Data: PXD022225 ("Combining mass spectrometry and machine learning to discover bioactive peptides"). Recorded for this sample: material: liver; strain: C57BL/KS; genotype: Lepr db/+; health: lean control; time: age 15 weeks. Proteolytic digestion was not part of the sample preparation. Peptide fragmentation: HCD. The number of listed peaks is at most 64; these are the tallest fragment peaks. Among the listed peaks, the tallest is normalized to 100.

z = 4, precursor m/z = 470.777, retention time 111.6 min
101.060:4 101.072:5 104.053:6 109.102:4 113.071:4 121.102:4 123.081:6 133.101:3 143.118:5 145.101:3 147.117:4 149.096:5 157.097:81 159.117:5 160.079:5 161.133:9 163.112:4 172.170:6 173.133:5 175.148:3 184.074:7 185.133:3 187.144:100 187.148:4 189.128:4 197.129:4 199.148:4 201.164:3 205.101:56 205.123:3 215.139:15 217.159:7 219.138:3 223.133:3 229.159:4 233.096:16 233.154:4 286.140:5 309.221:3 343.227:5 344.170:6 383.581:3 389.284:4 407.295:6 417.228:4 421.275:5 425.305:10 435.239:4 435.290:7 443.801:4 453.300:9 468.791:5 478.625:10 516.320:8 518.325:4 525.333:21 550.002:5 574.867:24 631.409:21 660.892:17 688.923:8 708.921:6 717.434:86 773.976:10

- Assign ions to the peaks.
  443.801: y7++
525.333: y8++
574.867: y9++
383.581: y9+++
631.409: y10++
421.275: y10+++
688.923: y11++
717.434: y12++
478.625: y12+++
773.976: y13++
516.320: y13+++
550.002: y14+++
233.096: b2+
435.290: y7-NH3++
708.921: y12-NH3++
205.101: a2+
187.144: int TL-CO
197.129: int TL-H2O
215.139: int TL
286.140: int LGD
104.053: imm. M

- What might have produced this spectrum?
  TMTLGDIVYKRVSKRI
Estimated probability: 0.99
Runners-up: none

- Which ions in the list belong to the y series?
  y7, y8, y9, y10, y11, y12, y13 and y14.

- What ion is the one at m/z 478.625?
  Ion y12+++ is the peak at m/z 478.625: the last 12 residues (GDIVYKRVSKRI), charge 3+.